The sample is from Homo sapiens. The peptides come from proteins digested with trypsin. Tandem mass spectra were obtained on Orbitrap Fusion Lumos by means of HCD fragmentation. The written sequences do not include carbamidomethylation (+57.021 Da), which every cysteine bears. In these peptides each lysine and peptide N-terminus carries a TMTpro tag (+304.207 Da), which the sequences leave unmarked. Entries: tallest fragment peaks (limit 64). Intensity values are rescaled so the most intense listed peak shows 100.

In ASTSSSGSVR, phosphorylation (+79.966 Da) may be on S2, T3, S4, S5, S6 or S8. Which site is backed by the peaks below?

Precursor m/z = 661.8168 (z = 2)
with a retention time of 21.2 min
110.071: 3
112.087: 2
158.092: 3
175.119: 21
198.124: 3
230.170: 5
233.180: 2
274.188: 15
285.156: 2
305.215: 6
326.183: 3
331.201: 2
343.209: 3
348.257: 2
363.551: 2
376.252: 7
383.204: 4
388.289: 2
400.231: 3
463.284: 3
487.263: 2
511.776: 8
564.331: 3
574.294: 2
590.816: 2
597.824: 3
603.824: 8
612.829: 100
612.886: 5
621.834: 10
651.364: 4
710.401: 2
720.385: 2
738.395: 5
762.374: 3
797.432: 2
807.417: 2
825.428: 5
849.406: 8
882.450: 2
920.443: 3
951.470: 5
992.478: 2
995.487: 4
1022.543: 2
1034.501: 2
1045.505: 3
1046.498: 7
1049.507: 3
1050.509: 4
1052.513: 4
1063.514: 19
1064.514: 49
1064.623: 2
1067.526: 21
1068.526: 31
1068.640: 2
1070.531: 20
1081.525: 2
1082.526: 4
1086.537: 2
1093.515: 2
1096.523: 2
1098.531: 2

site: S8 | peptide: ASTSSSGS(ph)VR. Evidence: b6 at 825.428 and b7 at 882.450. Fits S8. Does not fit S6. Ion evidence (b5 at 738.395, b6 at 825.428 and b7 at 882.450) fits S8, not S5. Compatible with b4 at 651.364, b5 at 738.395 and b6 at 825.428: S8. Not compatible: S4.

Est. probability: 0.99
Annotated peaks: 175.119 (y1 +R), 274.188 (y2 +V), 376.252 (b1 +A), 463.284 (b2 +S), 564.331 (b3 +T), 651.364 (b4 +S), 738.395 (b5 +S), 825.428 (b6 +S), 882.450 (b7 +G), 158.092 (y1-17), 343.209 (y3-98), 400.231 (y4-98), 487.263 (y5-98), 574.294 (y6-98), 762.374 (y8-98), 849.406 (y9-98), 720.385 (b5-18), 807.417 (b6-18), 951.470 (b8-98), 348.257 (a1), 710.401 (a5), 797.432 (a6), 612.829 (precursor-98^2), 112.087 (immonium R-17), 305.215 (tag ion)